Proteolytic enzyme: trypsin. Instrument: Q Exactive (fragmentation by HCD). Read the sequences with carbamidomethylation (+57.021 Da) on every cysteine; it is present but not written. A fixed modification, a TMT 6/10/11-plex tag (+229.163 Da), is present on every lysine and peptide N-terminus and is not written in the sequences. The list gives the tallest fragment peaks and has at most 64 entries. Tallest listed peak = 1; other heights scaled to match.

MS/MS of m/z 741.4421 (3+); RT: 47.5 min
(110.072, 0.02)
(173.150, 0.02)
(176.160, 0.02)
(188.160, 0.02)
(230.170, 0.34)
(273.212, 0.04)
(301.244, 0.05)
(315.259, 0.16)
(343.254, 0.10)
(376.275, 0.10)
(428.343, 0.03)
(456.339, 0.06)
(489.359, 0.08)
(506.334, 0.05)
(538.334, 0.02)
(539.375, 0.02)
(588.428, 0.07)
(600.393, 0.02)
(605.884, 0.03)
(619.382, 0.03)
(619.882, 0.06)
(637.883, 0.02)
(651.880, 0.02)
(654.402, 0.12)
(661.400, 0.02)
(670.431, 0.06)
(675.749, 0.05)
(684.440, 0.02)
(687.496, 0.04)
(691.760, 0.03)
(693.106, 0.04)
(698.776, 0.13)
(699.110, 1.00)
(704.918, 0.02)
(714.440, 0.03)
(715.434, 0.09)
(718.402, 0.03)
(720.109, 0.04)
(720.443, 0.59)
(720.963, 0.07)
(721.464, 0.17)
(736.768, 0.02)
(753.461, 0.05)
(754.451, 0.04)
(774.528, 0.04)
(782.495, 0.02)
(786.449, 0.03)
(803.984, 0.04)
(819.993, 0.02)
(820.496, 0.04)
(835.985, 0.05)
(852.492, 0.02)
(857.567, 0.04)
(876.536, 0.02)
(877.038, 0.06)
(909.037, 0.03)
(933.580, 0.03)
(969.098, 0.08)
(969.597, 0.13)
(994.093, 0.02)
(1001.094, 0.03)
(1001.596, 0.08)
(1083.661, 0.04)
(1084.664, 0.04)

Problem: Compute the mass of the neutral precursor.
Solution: The value is 2221.304 Da, the product of (m/z − 1.00728) and 3.

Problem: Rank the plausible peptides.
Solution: ILM(+15.99)DKPEM(+15.99)SVVLK
Posterior probability: 99%
Alternatives: none found

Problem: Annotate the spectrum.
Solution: 230.170 (whole tag) | 315.259 (a1) | 654.402 (b4-CH4SO) | 343.254 (b1) | 376.275 (y1) | 489.359 (y2) | 588.428 (y3) | 456.339 (b2) | 1084.664 (y8-CH4SO isotope) | 687.496 (y4) | 1083.661 (y8-CH4SO) | 720.109 (prec-CH4SO³⁺) | 774.528 (y5) | 857.567 (y6-CH4SO) | 718.402 (b4) | 428.343 (a2) | 538.334 (b5²⁺) | 539.375 (b3-CH4SO)

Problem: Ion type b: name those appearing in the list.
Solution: b1, b2, b4 and b5.

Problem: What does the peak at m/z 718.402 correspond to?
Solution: m/z 718.402 is assigned as b4, that is, the first 4 residues (ILMD), charge 1+.

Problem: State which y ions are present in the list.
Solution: y1, y2, y3, y4 and y5.